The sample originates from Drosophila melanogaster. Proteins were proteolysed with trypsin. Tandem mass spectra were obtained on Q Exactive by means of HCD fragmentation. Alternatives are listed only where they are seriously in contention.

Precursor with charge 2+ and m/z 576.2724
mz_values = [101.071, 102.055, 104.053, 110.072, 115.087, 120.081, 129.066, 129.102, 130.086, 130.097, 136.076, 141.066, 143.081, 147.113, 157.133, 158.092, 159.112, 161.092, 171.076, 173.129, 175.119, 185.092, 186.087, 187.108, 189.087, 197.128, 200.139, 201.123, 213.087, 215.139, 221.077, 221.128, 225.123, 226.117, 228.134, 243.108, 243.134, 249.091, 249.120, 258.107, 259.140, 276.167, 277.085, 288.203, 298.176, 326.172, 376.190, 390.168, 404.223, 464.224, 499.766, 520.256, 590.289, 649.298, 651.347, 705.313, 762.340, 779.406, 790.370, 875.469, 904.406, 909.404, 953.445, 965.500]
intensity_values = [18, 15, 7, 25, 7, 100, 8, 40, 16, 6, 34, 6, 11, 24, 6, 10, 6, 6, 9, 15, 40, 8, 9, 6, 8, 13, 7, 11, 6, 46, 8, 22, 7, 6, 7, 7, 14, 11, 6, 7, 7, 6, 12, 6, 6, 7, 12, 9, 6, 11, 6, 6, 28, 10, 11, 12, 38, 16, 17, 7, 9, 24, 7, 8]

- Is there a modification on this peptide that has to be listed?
  No, there is none to report.

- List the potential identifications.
  ELFGDGEQTR
Assignment confidence: 0.99

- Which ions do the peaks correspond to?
  immonium Q: 101.07
a1: 102.06
immonium F: 120.08
y1-NH3: 158.09
y1: 175.12
a2: 215.14
b2-H2O: 225.12
b2: 243.13
y2-NH3: 259.14
y2: 276.17
y3: 404.22
y5: 590.29
y6: 705.31
y7: 762.34
y8: 909.40